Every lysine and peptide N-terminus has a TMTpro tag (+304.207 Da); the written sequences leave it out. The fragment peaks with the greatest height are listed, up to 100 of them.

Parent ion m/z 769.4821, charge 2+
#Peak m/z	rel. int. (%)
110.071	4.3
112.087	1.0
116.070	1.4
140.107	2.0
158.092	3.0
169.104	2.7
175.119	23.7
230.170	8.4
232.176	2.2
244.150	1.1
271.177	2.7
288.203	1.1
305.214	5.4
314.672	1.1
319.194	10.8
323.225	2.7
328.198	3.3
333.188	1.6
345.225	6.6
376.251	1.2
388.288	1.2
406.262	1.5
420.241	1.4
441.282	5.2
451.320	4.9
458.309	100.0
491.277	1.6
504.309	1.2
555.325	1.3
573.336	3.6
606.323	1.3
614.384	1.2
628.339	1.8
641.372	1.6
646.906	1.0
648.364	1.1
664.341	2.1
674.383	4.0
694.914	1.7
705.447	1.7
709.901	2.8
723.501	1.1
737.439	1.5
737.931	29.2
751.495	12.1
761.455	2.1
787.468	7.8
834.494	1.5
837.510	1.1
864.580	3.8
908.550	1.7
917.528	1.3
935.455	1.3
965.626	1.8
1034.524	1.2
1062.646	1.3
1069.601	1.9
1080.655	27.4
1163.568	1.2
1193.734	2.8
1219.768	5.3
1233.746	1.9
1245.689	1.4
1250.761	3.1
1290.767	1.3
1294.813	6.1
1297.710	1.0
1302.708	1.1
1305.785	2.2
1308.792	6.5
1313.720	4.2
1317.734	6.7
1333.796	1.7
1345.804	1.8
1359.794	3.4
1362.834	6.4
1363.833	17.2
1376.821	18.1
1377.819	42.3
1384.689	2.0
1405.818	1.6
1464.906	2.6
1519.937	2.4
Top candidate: LDKDLGLR (moderate, 70%)
Marked peaks:
y4	458.309
b4	1080.655
y1	175.119
b7	1363.833
y3	345.225
whole tag	305.214
y4-NH3	441.282
y5	573.336
y3-NH3	328.198
b6	1250.761
y1-NH3	158.092
b5	1193.734
y2-NH3	271.177
b3	965.626
b4-H2O	1062.646
y5-H2O	555.325
y2	288.203
imm(R-NH3)	112.087

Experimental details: Species: Mus musculus. Experimental condition: strain: C57BL/6J; genotype: wild type; mixed in run: ages 6, 15, 24 and 30 months. Proteolysis was carried out with trypsin. Instrument: Orbitrap Fusion Lumos.